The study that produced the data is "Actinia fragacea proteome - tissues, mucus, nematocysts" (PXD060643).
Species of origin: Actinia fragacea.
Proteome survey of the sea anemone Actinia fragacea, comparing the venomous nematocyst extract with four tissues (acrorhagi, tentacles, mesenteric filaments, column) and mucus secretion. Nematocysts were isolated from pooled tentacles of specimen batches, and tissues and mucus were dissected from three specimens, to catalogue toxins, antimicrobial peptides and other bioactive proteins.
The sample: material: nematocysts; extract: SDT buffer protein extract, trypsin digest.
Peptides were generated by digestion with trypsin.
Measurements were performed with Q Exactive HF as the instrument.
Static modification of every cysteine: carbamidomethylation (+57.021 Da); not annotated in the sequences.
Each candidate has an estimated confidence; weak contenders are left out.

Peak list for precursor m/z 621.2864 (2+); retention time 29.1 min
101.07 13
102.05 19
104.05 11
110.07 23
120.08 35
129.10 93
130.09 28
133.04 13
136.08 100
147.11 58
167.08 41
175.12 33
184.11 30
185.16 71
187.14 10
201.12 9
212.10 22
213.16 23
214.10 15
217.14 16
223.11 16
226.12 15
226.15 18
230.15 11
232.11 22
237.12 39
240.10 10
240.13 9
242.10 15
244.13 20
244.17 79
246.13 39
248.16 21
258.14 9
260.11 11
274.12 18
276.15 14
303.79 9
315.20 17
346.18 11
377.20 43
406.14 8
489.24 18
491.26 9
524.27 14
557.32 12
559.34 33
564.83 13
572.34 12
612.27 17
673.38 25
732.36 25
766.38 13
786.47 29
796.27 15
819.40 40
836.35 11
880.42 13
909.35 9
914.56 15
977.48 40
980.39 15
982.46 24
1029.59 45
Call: QMYSCGSLAPK
Confidence: near certain
Elemental formula: C52H84N14O17S2; Calculated mass: 1240.5580 Da; Mass error: +0.2 ppm; Backbone bonds with an ion: 7 of 10; Measured neutral mass: 1240.558 Da
Assignments:
  101.07 a1
  104.05 M immonium
  129.10 y1-H2O
  130.09 y1-NH3
  133.04 C(cam) immonium
  136.08 Y immonium
  147.11 y1
  226.15 y2-H2O
  232.11 a2
  240.13 GSL-H2O internal
  242.10 b2-H2O
  244.17 y2
  258.14 GSL internal
  260.11 b2
  315.20 y3
  406.14 b3-NH3
  572.34 y6
  612.27 prec-H2O^2
  732.36 y7
  796.27 b7-H2O
  819.40 y8
  909.35 b8-H2O
  980.39 b9-H2O
  982.46 y9